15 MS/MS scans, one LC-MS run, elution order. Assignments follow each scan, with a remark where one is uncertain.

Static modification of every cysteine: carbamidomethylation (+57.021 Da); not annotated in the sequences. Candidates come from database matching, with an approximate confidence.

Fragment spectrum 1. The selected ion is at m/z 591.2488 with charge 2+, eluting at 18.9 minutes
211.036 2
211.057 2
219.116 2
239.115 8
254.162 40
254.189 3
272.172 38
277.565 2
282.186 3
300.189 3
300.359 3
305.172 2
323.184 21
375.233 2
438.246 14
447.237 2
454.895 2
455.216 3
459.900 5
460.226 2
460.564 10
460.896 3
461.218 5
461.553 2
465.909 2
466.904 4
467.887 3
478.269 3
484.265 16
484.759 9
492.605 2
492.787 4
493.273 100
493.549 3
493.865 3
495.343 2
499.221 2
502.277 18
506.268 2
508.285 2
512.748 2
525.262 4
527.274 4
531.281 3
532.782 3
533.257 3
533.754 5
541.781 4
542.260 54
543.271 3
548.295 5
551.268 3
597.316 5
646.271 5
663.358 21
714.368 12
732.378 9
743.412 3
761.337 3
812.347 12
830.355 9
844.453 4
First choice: RPS[Phospho]PQPS[Phospho]PR [0.70]
Peak annotations:
| m/z | ion |
|---|---|
| 254.162 | b2 |
| 272.172 | y2 |
| 323.184 | b3-H3PO4 |
| 438.246 | y4-H3PO4 |
| 542.260 | parent-H3PO4^2+ |
| 548.295 | b5-H3PO4 |
| 646.271 | b5 |
| 663.358 | y6-H3PO4 |
| 761.337 | y6 |
| 812.347 | b7-H3PO4 |
| 830.355 | y7-H3PO4 |

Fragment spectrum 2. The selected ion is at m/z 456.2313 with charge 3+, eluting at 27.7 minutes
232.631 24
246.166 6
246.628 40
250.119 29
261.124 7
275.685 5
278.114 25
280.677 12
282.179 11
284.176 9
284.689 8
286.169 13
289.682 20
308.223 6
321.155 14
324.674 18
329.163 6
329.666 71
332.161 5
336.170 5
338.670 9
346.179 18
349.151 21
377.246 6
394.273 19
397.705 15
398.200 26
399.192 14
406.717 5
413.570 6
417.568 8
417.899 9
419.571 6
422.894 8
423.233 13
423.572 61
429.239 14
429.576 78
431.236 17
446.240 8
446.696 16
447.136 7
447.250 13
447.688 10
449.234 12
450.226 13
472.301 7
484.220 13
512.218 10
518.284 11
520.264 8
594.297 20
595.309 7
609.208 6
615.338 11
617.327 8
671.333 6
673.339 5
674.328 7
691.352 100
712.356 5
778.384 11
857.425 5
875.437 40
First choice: unidentified

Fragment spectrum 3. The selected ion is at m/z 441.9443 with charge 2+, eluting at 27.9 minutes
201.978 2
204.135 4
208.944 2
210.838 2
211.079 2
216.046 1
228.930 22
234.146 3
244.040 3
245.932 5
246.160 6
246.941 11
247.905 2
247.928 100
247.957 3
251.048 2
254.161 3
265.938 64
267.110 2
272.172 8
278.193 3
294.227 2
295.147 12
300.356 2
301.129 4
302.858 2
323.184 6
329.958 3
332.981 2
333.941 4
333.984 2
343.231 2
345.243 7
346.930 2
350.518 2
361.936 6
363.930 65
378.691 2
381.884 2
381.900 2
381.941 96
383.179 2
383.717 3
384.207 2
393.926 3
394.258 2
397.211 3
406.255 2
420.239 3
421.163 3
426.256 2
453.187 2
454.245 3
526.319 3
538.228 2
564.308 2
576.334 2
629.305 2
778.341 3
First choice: none found

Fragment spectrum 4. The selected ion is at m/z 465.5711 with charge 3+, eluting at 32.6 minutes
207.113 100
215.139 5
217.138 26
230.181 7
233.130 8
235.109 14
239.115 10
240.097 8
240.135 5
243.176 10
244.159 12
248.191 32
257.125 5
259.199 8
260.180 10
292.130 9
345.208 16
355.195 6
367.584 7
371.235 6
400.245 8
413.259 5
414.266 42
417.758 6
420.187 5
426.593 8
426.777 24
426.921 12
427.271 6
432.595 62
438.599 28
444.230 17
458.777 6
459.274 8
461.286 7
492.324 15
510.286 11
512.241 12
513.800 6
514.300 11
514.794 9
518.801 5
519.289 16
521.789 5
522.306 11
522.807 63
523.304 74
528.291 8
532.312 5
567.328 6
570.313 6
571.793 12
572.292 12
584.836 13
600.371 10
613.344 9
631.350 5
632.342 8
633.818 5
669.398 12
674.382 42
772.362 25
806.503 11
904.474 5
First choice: no peptide assigned

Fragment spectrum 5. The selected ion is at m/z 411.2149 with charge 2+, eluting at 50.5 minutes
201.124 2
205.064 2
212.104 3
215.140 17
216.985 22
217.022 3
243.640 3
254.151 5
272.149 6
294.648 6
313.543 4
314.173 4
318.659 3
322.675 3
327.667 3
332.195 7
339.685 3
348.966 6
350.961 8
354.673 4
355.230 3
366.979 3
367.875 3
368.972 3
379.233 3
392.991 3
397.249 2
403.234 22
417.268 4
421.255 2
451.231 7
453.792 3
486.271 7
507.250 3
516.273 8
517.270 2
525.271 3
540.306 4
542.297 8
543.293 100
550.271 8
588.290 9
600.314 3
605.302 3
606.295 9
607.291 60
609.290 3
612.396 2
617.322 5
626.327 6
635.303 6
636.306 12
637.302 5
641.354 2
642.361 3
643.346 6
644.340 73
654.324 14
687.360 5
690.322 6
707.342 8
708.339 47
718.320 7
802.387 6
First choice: ITGM[Oxidation]VER [0.65]
Peak annotations:
| m/z | ion |
|---|---|
| 215.140 | b2 |
| 254.151 | b3-H2O |
| 322.675 | y6-CH4SO^2+ |
| 354.673 | y6^2+ |
| 403.234 | y3 |
| 486.271 | y4-CH4SO |
| 543.293 | y5-CH4SO |
| 550.271 | y4 |
| 607.291 | y5 |
| 644.340 | y6-CH4SO |
| 690.322 | y6-H2O |
| 708.339 | y6 |

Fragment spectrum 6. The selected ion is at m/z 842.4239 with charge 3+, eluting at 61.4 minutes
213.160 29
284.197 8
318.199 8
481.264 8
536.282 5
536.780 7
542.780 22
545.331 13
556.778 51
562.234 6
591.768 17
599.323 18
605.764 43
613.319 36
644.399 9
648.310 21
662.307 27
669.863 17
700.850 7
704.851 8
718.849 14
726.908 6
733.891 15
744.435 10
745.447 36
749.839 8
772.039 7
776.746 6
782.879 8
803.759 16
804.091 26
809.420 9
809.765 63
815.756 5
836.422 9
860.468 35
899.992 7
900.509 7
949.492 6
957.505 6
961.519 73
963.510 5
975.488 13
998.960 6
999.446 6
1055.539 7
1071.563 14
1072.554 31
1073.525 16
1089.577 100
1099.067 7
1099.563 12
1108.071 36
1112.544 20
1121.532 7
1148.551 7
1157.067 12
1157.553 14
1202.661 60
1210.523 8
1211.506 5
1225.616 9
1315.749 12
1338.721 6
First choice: unidentified

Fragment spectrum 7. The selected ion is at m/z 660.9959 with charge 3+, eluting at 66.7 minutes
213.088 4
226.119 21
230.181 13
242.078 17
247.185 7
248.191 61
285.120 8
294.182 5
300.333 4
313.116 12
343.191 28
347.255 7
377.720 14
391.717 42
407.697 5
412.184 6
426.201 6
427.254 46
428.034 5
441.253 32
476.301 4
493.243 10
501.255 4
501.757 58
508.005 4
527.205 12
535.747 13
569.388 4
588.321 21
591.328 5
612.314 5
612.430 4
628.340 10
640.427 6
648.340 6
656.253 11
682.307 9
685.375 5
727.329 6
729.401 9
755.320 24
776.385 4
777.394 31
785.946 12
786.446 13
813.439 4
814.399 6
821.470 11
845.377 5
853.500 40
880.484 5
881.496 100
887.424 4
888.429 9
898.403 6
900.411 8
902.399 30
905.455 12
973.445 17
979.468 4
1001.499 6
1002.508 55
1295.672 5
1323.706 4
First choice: unknown

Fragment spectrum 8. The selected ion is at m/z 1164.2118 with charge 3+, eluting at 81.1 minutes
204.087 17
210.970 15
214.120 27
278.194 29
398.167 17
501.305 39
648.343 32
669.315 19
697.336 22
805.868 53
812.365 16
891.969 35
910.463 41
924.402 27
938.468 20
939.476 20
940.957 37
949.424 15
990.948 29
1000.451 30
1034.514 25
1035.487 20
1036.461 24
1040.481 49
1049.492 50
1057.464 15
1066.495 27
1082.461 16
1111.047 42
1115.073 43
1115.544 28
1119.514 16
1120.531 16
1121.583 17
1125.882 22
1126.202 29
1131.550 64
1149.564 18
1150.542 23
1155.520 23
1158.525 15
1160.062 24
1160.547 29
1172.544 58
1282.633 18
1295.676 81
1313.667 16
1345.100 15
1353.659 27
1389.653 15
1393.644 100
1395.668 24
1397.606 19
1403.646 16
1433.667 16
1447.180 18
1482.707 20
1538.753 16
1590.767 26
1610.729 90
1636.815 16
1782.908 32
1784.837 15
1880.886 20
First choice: NVDSLSAPHNHPPEDPFGSVPFISHSGS[Phospho]PEKK [0.85]; NVDSLSAPHNHPPEDPFGSVPFISHS[Phospho]GSPEKK [0.05]
Share of listed intensity explained: 63%; Bonds covered: 10 of 31; Source protein: BMP-2-inducible protein kinase (BMP2K, Q9NSY1); Taxon: Homo sapiens
Peak annotations, assuming the first:
| m/z | ion |
|---|---|
| 214.120 | b2 |
| 398.167 | b4-H2O |
| 501.305 | y4 |
| 648.343 | y12-H3PO4^2+ |
| 669.315 | b7-H2O |
| 697.336 | y12^2+ |
| 805.868 | b15^2+ |
| 812.365 | y7 |
| 891.969 | y17-H3PO4^2+ |
| 938.468 | y9-H3PO4 |
| 939.476 | y9-H3PO4 iso1 |
| 940.957 | y17^2+ |
| 949.424 | y8 |
| 990.948 | b19-H2O^2+ |
| 1035.487 | b10 |
| 1036.461 | y9 |
| 1040.481 | b20-H2O^2+ |
| 1049.492 | b20^2+ |
| 1111.047 | y21-H3PO4^2+ |
| 1126.202 | y31^3+ |
| 1131.550 | parent-H3PO4^3+ |
| 1155.520 | b11-NH3 |
| 1158.525 | parent-NH3^3+ |
| 1160.062 | y21^2+ |
| 1172.544 | b11 |
| 1295.676 | y12-H3PO4 |
| 1345.100 | y24-H2O^2+ |
| 1353.659 | y25-H3PO4^2+ |
| 1393.644 | y12 |
| 1403.646 | b27-NH3^2+ |
| 1610.729 | b15 |
| 1782.908 | y17-H3PO4 |
| 1880.886 | y17 |

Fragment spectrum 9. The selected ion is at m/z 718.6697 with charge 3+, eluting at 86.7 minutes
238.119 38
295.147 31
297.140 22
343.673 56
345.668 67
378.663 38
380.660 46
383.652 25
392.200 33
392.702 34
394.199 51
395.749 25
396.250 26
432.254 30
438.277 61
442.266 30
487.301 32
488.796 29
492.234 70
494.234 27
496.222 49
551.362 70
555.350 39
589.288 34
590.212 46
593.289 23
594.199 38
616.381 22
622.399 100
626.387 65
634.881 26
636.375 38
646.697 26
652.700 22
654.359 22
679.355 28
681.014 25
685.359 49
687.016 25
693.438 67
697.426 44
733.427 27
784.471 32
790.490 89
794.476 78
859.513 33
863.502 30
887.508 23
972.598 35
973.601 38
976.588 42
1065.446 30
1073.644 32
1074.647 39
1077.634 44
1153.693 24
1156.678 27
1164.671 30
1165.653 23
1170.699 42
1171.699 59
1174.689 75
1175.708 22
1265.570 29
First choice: no reliable match

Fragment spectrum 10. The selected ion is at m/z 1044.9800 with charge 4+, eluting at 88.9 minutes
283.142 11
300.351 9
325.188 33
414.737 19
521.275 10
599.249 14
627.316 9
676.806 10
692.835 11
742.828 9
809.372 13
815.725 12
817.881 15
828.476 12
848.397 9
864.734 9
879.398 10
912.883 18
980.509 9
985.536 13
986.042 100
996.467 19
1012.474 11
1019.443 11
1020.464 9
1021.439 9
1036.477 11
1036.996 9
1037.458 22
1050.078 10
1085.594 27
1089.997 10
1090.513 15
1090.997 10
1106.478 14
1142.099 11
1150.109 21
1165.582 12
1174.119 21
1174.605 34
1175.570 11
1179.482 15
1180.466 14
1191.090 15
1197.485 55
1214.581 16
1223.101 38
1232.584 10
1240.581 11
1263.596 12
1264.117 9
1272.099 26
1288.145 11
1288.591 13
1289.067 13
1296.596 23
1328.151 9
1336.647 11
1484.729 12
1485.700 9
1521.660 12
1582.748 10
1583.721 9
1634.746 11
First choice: EGPTDHLESACPLNLPLQNNHTAADM[Oxidation]YLS[Phospho]PVRS[Phospho]PKK [0.40]; EGPTDHLESACPLNLPLQNNHT[Phospho]AADM[Oxidation]YLSPVRS[Phospho]PKK [0.05]; EGPTDHLESACPLNLPLQNNHT[Phospho]AADM[Oxidation]YLS[Phospho]PVRSPKK [0.05]; EGPTDHLESACPLNLPLQNNHTAADM[Oxidation]Y[Phospho]LSPVRS[Phospho]PKK [0.05]
Peak annotations, assuming the first:
| m/z | ion |
|---|---|
| 325.188 | int. PLN |
| 599.249 | b11^2+ |
| 809.372 | b15-NH3^2+ |
| 817.881 | b15^2+ |
| 848.397 | y21^3+ |
| 879.398 | b8 |
| 1019.443 | b10-H2O |
| 1020.464 | parent-H3PO4^4+ |
| 1037.458 | b10 |
| 1179.482 | b11-H2O |
| 1197.485 | b11 |
| 1223.101 | y21-H3PO4^2+ |
| 1272.099 | y21^2+ |
| 1336.647 | y23-H3PO4^2+ |
| 1521.660 | b14 |
| 1634.746 | b15 |

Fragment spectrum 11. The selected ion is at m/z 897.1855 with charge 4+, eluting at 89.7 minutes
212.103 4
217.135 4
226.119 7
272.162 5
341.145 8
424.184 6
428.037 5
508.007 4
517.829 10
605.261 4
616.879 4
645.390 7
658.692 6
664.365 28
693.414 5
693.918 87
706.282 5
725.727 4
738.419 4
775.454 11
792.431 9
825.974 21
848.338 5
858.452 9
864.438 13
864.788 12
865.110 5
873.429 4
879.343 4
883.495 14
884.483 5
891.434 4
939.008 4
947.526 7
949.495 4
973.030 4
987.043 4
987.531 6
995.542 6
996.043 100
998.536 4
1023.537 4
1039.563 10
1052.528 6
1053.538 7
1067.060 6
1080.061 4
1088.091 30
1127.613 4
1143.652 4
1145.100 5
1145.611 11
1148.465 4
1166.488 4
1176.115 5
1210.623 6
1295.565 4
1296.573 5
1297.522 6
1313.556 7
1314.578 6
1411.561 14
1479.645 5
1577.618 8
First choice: no reliable match

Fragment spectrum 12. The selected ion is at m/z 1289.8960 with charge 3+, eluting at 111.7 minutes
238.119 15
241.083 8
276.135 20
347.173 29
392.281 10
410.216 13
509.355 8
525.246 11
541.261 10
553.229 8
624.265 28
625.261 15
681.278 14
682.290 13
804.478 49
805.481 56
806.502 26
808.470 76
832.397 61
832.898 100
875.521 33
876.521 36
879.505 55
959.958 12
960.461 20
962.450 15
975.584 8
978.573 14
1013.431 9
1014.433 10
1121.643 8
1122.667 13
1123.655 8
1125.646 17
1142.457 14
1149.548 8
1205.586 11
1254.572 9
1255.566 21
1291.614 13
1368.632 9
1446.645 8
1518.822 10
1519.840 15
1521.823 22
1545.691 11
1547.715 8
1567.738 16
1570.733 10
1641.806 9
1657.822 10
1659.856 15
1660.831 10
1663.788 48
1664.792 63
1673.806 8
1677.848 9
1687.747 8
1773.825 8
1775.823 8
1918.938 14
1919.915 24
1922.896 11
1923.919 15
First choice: unknown

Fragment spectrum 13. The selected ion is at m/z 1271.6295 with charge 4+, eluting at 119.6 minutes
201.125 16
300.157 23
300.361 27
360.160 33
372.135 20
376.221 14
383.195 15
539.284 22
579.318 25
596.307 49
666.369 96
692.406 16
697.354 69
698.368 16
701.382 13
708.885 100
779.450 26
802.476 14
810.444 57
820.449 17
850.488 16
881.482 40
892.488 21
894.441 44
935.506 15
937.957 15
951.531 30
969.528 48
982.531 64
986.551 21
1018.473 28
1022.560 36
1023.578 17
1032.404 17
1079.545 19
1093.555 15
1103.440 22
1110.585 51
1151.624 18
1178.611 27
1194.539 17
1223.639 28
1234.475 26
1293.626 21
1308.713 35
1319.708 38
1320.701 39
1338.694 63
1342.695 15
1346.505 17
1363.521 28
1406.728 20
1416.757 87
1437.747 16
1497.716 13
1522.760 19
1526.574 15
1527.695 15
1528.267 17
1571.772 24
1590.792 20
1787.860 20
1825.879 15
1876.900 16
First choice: none found

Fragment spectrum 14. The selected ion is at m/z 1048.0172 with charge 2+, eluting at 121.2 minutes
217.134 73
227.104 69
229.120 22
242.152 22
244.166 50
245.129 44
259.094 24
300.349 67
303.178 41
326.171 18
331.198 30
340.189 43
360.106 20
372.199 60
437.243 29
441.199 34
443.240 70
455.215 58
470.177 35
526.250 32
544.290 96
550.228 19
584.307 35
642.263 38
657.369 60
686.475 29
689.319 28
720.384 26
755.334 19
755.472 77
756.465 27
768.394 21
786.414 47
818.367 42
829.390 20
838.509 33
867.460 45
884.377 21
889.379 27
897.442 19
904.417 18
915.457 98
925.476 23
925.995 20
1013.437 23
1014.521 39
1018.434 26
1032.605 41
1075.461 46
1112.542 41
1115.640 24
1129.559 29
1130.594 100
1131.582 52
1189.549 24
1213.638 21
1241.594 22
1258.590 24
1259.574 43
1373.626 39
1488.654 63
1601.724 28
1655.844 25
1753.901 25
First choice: FPPEITVT[Phospho]PPT[Phospho]PTLLSPK [0.60]; FPPEIT[Phospho]VTPPT[Phospho]PTLLSPK [0.30]
Source protein: Calcineurin-binding protein cabin-1 (CABIN1, Q9Y6J0); Taxon: Homo sapiens
Peak annotations, assuming the first:
| m/z | ion |
|---|---|
| 217.134 | a2 |
| 244.166 | y2 |
| 245.129 | b2 |
| 331.198 | y3 |
| 340.189 | int. PEI |
| 437.243 | int. PPEI |
| 584.307 | b5 |
| 755.472 | y7 |
| 838.509 | y8-H3PO4 |
| 867.460 | b8-H3PO4 |
| 1032.605 | y10-H3PO4 |
| 1130.594 | y10 |
| 1213.638 | y11-H3PO4 |
| 1655.844 | y15-H3PO4 |
| 1753.901 | b16-H3PO4 |

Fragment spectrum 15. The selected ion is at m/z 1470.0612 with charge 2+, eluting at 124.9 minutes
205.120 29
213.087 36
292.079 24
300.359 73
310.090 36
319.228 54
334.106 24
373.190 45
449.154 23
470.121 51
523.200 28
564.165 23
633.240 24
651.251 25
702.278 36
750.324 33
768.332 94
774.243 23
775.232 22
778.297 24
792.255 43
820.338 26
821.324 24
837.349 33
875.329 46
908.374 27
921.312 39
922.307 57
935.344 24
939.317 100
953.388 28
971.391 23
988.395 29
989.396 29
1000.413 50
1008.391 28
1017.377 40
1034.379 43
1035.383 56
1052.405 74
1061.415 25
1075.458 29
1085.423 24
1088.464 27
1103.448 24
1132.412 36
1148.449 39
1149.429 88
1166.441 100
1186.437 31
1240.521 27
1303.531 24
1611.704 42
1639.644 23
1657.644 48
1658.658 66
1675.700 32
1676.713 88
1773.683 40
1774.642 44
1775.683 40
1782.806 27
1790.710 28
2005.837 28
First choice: DDGEM[Oxidation]GGNFLNPFQSESYS[Phospho]PSM[Oxidation]TMSV [0.90]
Share of listed intensity explained: 45%; Bonds covered: 8 of 25; Source protein: Single-stranded DNA-binding protein 2 (SSBP2, P81877); Taxon: Homo sapiens
Peak annotations:
| m/z | ion |
|---|---|
| 205.120 | y2 |
| 373.190 | int. PFQ |
| 564.165 | b5 |
| 651.251 | int. PSM[Oxidation]TMS |
| 750.324 | y7-H2O |
| 768.332 | y7 |
| 774.243 | b8-H2O |
| 775.232 | b8-NH3 |
| 792.255 | b8 |
| 837.349 | y8-H3PO4 |
| 921.312 | b9-H2O |
| 922.307 | b9-NH3 |
| 935.344 | y8 |
| 939.317 | b9 |
| 1000.413 | y9-H3PO4 |
| 1034.379 | b10-H2O |
| 1035.383 | b10-NH3 |
| 1052.405 | b10 |
| 1148.449 | b11-H2O |
| 1149.429 | b11-NH3 |
| 1166.441 | b11 |
| 1303.531 | y12-H3PO4 |
| 1675.700 | y15-H3PO4 |
| 1773.683 | y15 |

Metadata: Source species: Homo sapiens. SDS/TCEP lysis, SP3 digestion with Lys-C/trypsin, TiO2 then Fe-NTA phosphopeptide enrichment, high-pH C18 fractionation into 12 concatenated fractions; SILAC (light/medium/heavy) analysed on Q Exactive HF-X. Experimental condition: strain: Jurkat (CD22BBz CAR clone) co-incubated with NALM6; material: cells; time: 15 min co-incubation; extract: phosphopeptides (TiO2 and Fe-NTA enrichment); fraction: high pH fraction 11. Protein cleavage by trypsin. These are HCD spectra acquired on Q Exactive HF-X.